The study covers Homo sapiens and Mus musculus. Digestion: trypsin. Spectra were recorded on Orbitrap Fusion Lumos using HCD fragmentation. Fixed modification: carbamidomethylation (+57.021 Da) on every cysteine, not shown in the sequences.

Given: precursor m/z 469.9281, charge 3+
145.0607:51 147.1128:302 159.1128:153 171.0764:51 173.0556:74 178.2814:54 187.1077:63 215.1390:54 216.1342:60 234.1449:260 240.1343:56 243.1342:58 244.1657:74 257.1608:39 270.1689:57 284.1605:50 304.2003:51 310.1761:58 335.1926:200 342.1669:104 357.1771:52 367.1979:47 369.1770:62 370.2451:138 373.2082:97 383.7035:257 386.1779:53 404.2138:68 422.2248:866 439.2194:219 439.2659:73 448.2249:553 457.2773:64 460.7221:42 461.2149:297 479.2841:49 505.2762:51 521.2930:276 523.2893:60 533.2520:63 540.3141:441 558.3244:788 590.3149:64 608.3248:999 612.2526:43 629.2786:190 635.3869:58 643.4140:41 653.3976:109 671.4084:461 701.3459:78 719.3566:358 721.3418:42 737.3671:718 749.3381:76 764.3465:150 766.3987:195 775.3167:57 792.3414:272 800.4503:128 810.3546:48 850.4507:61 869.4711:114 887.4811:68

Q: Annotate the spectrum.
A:
147.1128,y1 +K
234.1449,y2 +S
335.1926,y3 +T
422.2248,y4 +S
521.2930,y5 +V
608.3248,y6 +S
737.3671,y7 +E
850.4507,y8 +L
257.1608,b2 +KQ
370.2451,b3 +I
457.2773,b4 +S
558.3244,b5 +T
671.4084,b6 +L
800.4503,b7 +E
887.4811,b8 +S
216.1342,y2-H2O
404.2138,y4-H2O
590.3149,y6-H2O
719.3566,y7-H2O
240.1343,b2-NH3
439.2659,b4-H2O
540.3141,b5-H2O
653.3976,b6-H2O
869.4711,b8-H2O
643.4140,a6
159.1128,internal SV-CO
187.1077,internal SV
215.1390,internal TL
243.1342,internal LE

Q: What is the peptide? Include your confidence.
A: {"KQISTLESVSTSK": 0.99}

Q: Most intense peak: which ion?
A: Peak at m/z 608.3248, assigned y6: the last 6 residues (SVSTSK), charge 1+.